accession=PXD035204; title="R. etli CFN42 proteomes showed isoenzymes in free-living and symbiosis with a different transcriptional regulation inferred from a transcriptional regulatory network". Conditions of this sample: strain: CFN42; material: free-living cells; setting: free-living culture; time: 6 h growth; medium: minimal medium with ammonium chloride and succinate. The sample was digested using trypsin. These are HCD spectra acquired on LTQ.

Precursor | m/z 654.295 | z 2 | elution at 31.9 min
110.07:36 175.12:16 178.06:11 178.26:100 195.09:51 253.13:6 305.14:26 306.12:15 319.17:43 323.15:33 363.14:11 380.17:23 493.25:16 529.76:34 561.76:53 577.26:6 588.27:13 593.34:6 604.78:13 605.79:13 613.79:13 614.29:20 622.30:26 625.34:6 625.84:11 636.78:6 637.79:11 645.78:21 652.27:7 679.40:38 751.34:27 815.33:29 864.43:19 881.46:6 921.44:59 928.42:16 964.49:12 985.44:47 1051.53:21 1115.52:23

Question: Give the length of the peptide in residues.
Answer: Peptide length = 12 residues.

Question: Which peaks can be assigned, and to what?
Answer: y1 +R (175.12), y3 +SG (319.17), y6 +M[Oxidation]AD (652.27), y7 +Y (815.33), y8 +I (928.42), y9 +G (985.44), y10 2+ +H (561.76), b3 +ANH (323.15), b4 +G (380.17), b5 +I (493.25), y6-CH4SO (588.27), y7-CH4SO (751.34), y8-CH4SO (864.43), y9-CH4SO (921.44), y10-CH4SO 2+ (529.76), b3-H2O (305.14), b3-NH3 (306.12), b4-NH3 (363.14), precursor-CH4SO 2+ (622.30), precursor-NH3 2+ (645.78), int(HG) (195.09), immonium H (110.07)

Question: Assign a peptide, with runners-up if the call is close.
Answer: ANHGIYM[Oxidation]ADSGR
Est. probability: 99%
Close rivals: none

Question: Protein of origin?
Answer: Probable aspartate aminotransferase protein (RHE_PF00273, Q2JZ23), residues 361 to 372.

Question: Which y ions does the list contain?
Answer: y1, y3, y6, y7, y8, y9 and y10.

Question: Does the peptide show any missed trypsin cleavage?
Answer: Missed sites: 0.